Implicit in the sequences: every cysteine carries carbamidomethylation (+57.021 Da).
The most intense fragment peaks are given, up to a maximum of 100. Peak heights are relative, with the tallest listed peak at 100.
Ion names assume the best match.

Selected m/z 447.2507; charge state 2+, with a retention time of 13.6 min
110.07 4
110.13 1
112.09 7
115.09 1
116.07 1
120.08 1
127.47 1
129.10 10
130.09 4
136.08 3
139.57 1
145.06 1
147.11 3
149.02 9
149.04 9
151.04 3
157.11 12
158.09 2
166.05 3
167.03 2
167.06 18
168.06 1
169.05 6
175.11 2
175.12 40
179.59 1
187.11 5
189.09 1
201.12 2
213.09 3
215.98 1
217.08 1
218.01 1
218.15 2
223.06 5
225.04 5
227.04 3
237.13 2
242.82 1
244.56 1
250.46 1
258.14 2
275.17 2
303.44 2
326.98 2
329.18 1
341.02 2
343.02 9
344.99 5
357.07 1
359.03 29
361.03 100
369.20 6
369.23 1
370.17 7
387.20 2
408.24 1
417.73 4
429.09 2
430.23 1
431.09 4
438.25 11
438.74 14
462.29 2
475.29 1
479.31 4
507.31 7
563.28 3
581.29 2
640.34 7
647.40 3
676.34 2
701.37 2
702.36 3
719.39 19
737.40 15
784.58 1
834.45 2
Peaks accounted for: 175.12 y1, 387.20 y3, 640.34 y6, 737.40 y7, 369.20 y7(2+), 408.24 b4, 507.31 b5, 719.39 b7, 157.11 y1-18, 158.09 y1-17, 370.17 y3-17, 237.13 b2-17, 701.37 b7-18, 702.36 b7-17, 479.31 a5, 438.25 precursor-18(2+), 438.74 precursor-17(2+), 563.28 PPGVPD internal, 112.09 imm(R-17)
Peptide candidates: {"RPPGVPDR": "highly likely, 95%"}
Theoretical neutral mass: 892.4879 Da | Intensity explained: 35% | Bonds covered: 5 of 7 | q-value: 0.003 | Observed mass: 892.487 Da

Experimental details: The protein sample was treated with trypsin for digestion. Spectrometer: Q Exactive HF-X.